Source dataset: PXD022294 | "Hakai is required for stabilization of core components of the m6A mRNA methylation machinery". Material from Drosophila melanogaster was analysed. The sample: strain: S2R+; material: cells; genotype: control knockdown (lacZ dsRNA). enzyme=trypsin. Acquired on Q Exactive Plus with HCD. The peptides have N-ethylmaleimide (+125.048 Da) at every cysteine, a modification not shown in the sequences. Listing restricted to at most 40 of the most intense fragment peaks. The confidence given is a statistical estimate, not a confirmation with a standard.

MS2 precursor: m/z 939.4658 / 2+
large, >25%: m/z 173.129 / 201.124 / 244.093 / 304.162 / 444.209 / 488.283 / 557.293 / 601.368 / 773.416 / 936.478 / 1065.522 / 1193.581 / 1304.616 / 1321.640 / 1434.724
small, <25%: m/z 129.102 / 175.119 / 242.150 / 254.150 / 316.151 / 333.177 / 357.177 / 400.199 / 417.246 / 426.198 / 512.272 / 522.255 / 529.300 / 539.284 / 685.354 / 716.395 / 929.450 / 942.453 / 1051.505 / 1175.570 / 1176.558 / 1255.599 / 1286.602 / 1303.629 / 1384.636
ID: SLDQIQQEYGDLAIER
Confidence in the match: 99%
Alternatives: n/a
Calculated monoisotopic mass: 1876.9167 Da
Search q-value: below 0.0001
Protein: GST-containing FLYWCH zinc-finger protein (gfzf, Q6NP69)
Residues: 697-712
Species: Drosophila melanogaster
Matched peaks: a2 173.129; y1 175.119; b2 201.124; internal-QI 242.150; internal-DQ 244.093; y2 304.162; b3 316.151; internal-LDQ 357.177; y3 417.246; b4-H2O 426.198; b4 444.209; y4 488.283; a5 529.300; b5-H2O 539.284; b5 557.293; y5 601.368; b6 685.354; y6 716.395; y7 773.416; y8 936.478; b8 942.453; y9 1065.522; y10-H2O 1175.570; y10-NH3 1176.558; y10 1193.581; y11-H2O 1303.629; y11-NH3 1304.616; y11 1321.640; y12 1434.724